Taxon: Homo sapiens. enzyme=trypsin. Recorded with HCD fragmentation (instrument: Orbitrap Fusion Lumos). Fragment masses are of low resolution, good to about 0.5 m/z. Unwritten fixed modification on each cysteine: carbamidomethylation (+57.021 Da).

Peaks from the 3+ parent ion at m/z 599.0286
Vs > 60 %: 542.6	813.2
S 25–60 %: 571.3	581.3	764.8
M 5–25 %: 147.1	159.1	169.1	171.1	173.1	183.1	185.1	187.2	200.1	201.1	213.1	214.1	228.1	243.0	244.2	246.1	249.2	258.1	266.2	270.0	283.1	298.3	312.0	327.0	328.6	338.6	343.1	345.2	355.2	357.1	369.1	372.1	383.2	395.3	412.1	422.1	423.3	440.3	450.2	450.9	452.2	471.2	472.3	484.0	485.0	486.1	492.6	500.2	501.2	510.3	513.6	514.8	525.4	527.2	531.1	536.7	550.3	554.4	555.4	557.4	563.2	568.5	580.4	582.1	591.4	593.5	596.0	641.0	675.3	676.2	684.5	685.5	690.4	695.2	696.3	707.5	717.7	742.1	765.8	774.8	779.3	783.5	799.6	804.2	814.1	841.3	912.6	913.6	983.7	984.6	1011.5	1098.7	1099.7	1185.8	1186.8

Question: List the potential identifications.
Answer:
* GLPDNISSVLNKLVVVK (confident, 99%)

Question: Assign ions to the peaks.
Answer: y1 (147.1), b2 (171.1), y2-H2O (228.1), y2 (246.1), y3 (345.2), b4 (383.2), y15^3 (542.6), y5 (557.4), y11^2 (593.5), y6 (685.5), y14^2 (764.8), y7 (799.6), y15^2 (813.2), y8 (912.6), y9 (1011.5), y10 (1098.7), y11 (1185.8), y11 13C (1186.8)

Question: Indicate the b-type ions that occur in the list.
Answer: b2 and b4.

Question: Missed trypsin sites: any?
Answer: The enzyme failed to cut after K12, giving a count of 1.

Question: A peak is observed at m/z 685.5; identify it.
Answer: That peak, m/z 685.5, is y6: the last 6 residues (KLVVVK), charge 1+.